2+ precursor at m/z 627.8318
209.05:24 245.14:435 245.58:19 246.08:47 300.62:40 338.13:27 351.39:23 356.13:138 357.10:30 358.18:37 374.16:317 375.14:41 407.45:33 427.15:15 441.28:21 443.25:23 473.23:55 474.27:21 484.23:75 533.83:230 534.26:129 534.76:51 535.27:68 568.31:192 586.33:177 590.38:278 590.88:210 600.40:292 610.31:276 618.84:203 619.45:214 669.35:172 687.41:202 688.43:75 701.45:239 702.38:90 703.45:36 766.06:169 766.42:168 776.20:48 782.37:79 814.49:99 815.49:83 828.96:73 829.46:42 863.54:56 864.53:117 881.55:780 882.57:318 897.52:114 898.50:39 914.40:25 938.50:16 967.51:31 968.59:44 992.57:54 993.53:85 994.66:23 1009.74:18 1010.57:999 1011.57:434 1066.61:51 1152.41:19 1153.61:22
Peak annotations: 245.14 y_2 | 356.13 y_3-H2O | 358.18 b_4 | 374.16 y_3 | 375.14 y_3 M+1 | 473.23 y_4 | 474.27 y_4 M+1 | 568.31 b_6 | 586.33 y_5 | 618.84 precursor-H2O 2+ | 669.35 b_7 | 687.41 y_6 | 688.43 y_6 M+1 | 863.54 b_9-H2O | 864.53 b_9-NH3 | 881.55 b_9 | 882.57 b_9 M+1 | 897.52 y_8 | 898.50 y_8 M+1 | 992.57 b_10-H2O | 993.53 b_10-NH3 | 994.66 b_10-NH3 M+1 | 1010.57 b_10 | 1011.57 b_10 M+1
Rank 1: VNGSPITLVEPE
How sure: 99%
Mods: none; Elemental formula: C55H91N13O20; Calculated mass: 1253.6503 Da; Precursor error: -1.0 ppm; Explained intensity: 59%; Bond coverage: 6 of 11; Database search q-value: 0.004; Taxon: Saccharomyces cerevisiae; Termini: one end was not made by the enzyme

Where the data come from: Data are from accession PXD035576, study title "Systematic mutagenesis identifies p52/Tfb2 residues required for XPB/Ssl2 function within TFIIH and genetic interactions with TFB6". Sample: Saccharomyces cerevisiae. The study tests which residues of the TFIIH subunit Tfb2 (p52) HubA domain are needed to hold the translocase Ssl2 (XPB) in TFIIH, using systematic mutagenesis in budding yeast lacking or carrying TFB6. Sample details: material: Rad3-protein A immunoprecipitate (TFIIH) from whole-cell extract; medium: CSM minus leucine; extract: IgG pull-down, TEV elution, trypsin digest. The proteins were cleaved with trypsin. The instrument used was Orbitrap Eclipse. The fragment scans are low resolution (about ±0.5 m/z).